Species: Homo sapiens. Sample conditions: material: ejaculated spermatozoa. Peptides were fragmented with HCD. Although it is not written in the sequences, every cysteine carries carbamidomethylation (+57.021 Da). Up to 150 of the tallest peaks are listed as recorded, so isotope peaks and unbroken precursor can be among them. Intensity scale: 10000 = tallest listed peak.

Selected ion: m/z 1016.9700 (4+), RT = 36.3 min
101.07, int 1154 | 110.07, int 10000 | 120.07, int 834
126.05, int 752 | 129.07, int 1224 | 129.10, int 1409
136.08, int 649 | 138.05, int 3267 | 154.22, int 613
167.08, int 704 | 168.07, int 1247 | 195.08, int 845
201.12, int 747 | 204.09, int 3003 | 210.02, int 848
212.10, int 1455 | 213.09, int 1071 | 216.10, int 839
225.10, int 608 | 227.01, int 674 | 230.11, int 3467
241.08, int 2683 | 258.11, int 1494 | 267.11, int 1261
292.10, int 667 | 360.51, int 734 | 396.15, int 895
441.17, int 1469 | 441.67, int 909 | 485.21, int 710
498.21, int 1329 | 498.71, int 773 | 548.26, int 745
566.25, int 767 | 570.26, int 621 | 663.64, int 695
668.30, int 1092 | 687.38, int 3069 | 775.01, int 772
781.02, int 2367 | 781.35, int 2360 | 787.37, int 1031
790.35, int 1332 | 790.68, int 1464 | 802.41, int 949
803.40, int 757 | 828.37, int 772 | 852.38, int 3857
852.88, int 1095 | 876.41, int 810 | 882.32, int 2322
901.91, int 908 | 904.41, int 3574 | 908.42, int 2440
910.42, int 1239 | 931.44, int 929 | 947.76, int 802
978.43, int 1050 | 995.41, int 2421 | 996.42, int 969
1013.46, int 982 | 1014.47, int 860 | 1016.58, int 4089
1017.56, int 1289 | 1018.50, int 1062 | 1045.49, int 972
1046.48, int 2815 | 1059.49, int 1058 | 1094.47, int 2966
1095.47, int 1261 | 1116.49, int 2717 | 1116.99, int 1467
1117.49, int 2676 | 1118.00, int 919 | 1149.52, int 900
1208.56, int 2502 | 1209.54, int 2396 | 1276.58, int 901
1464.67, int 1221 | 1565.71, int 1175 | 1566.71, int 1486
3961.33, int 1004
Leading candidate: QESSESHNIVITEHEVAQDDHLTQQYNEDRNPIST with an M+1 precursor (0.90)
Elemental formula: C168H259N51O67
Explained intensity: 54%
Backbone bonds with an ion: 11 of 34
Protein match: Semenogelin-2 (SEMG2, Q02383)
Observed mass: 4063.851 Da (M+1 peak)
Fragment annotation:
- imm H, 110.07
- b15-NH3^2, 852.38
- a2, 230.11
- y6, 687.38
- b10-NH3, 1094.47
- b20-NH3^2, 1116.49
- b2-NH3, 241.08
- b20-NH3^2 M+2, 1117.49
- y10, 1208.56
- y15^2, 908.42
- b9-NH3, 995.41
- b8-NH3, 882.32
- b2, 258.11
- y13 M+1, 1566.71
- b8-H2O^2, 441.17
- b20-NH3^2 M+1, 1116.99
- int NP, 212.10
- b9-NH3^2, 498.21
- int EH, 267.11
- b10-NH3 M+1, 1095.47
- b16^2, 910.42
- y12, 1464.67
- y13, 1565.71
- a1, 101.07
- b15-NH3^2 M+1, 852.88
- b14-H2O^2, 787.37
- y9, 1045.49
- b9-NH3 M+1, 996.42
- y7, 802.41
- y8, 931.44
- b8-H2O^2 M+1, 441.67
- b16-NH3^2, 901.91
- int EHE, 396.15
- y1, 120.07
- b9-NH3^2 M+1, 498.71
- int IS, 201.12
- imm Y, 136.08